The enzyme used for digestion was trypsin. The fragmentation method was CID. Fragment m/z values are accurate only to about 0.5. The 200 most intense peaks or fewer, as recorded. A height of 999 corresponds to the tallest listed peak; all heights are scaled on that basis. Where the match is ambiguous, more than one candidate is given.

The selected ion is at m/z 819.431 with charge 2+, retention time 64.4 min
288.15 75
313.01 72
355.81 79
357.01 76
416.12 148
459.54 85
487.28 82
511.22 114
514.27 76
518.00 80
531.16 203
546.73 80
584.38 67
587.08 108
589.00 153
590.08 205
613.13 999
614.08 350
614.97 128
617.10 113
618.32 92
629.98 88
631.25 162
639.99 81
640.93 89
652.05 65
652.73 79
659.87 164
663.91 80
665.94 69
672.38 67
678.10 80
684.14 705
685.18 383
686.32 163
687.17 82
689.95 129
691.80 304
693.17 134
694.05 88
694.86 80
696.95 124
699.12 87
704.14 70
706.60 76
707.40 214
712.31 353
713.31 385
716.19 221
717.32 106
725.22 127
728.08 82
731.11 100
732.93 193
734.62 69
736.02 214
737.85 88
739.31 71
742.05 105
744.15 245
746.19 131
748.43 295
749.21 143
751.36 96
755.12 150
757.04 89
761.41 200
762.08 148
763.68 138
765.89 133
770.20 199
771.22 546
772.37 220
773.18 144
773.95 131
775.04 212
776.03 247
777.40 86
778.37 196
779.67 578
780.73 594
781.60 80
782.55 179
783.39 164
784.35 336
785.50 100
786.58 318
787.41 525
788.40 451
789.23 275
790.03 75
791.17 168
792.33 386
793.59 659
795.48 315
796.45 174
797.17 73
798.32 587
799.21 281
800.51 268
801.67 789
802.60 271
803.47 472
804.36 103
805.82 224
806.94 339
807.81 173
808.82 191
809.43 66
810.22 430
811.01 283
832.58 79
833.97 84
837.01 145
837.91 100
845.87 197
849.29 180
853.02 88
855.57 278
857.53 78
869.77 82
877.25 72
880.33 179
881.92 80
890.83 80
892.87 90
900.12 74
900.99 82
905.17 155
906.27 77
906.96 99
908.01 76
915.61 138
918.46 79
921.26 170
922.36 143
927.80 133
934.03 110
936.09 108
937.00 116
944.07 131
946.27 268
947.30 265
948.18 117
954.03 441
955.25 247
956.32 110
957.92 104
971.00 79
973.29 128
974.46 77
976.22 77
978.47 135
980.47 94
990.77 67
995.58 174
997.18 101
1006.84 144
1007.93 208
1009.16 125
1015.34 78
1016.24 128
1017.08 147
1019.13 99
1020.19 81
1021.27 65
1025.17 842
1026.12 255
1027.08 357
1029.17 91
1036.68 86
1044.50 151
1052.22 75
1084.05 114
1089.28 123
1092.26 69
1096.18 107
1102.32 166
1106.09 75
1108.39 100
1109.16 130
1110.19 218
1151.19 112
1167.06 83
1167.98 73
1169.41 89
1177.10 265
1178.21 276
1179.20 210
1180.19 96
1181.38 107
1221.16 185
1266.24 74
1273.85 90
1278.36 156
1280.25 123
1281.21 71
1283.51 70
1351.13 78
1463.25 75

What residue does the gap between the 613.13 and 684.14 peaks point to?
The two peaks differ by 71.01; this matches alanine (A), residue mass 71.04.

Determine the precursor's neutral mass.
1636.847 Da, from (m/z − 1.00728) × 2.

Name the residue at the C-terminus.
Arginine, i.e. R.

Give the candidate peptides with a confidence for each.
DVVGSAYYVAPEVLR (high, 95%)

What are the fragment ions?
288.15 -> y2, 613.13 -> y5, 614.08 -> y5 isotope, 684.14 -> y6, 685.18 -> y6 isotope, 712.31 -> y13(2+), 810.22 -> parent-H2O(2+), 946.27 -> y8, 954.03 -> b9, 1025.17 -> b10, 1026.12 -> b10 isotope, 1092.26 -> y9-NH3

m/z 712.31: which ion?
The peak at m/z 712.31 is the ion y13(2+), which here means the last 13 residues (VGSAYYVAPEVLR), charge 2+.

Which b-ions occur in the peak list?
b9 and b10.

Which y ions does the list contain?
y2, y5, y6, y8 and y13.

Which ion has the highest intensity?
The peak at m/z 613.13 is the ion y5, which here means the last 5 residues (PEVLR), charge 1+.